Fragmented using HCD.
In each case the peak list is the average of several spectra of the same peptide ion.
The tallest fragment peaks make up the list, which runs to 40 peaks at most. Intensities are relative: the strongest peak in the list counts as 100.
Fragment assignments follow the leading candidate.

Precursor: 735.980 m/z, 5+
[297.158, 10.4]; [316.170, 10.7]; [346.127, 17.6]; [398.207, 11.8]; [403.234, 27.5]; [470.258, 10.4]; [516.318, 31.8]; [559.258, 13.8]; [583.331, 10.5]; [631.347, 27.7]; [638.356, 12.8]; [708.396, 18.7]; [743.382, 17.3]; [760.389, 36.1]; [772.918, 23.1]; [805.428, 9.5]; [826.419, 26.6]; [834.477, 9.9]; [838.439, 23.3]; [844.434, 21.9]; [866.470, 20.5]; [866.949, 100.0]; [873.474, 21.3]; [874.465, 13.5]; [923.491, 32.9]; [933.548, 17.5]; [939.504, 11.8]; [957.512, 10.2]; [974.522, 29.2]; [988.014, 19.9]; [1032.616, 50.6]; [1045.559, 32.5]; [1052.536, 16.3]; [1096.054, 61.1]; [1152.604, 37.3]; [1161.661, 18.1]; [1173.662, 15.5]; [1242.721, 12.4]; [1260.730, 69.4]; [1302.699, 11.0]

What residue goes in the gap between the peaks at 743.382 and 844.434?
The gap is 101.052, which matches threonine (T), residue mass 101.048.

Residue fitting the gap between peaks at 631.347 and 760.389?
Measured gap 129.042 versus residue mass 129.043: a match to glutamate (E).

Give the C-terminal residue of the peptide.
K = lysine.

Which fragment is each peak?
403.234 -> y4; 516.318 -> y5 +L; 631.347 -> y6 +D; 760.389 -> y7 +E; 873.474 -> y8 +L; 974.522 -> y9 +T; 1045.559 -> y10 +A; 1173.662 -> y11 +K; 1302.699 -> y12 +E; 708.396 -> y13^2+ +L; 772.918 -> y14^2+ +E; 838.439 -> y15^2+ +M; 866.949 -> y16^2+ +G; 923.491 -> y17^2+ +I; 988.014 -> y18^2+ +E; 1052.536 -> y19^2+ +E; 1096.054 -> y20^2+ +S; 1152.604 -> y21^2+ +I; 316.170 -> b3 +AML; 559.258 -> b5 +QD; 743.382 -> b7 +IA; 844.434 -> b8 +T; 957.512 -> b9 +L; 826.419 -> b8-H2O; 939.504 -> b9-H2O; 346.127 -> internal SEE; 470.258 -> internal LQDI; 874.465 -> y8 iso1

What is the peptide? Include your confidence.
1) AMLQDIATLTGGTVISEEIGMELEKATLEDLGQAK, probability 99%